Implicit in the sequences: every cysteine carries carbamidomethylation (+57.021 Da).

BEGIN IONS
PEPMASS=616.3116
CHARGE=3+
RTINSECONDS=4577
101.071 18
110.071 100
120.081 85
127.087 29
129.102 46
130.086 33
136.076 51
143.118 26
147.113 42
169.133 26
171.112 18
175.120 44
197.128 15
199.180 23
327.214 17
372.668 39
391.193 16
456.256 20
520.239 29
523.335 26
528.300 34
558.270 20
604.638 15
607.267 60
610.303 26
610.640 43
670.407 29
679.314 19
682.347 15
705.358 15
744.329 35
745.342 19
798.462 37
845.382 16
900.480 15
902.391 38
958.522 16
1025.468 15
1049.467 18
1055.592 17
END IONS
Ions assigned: 101.071: imm Q, 110.071: imm H, 120.081: imm F, 143.118: a2, 169.133: PV-28 internal, 171.112: b2, 175.120: y1, 197.128: PV internal, 327.214: b3, 372.668: y6(2+), 391.193: y3, 520.239: y4, 523.335: b5, 607.267: y5, 610.303: prec-18(3+), 610.640: prec-17(3+), 670.407: b6, 744.329: y6, 798.462: b7, 845.382: y7, 902.391: y8, 1049.467: y9
Ranked matches:
* GLRPVFQFGTHSESER	almost certain, 99%
Modifications: none | Chemical formula: C81H123N25O25 | Error: +0.4 ppm | Explained intensity: 63% | Backbone bonds with an ion: 12 of 15 | Protein match: Lipid scramblase CLPTM1L (Clptm1l, Q8BXA5) | Position in protein: 377-392 | Observed mass: 1845.913 Da | Order not shown by the fragments: G1-L2, P4-V5, S14-E15

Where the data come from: The sample is from Mus musculus. Proteolysis was carried out with trypsin.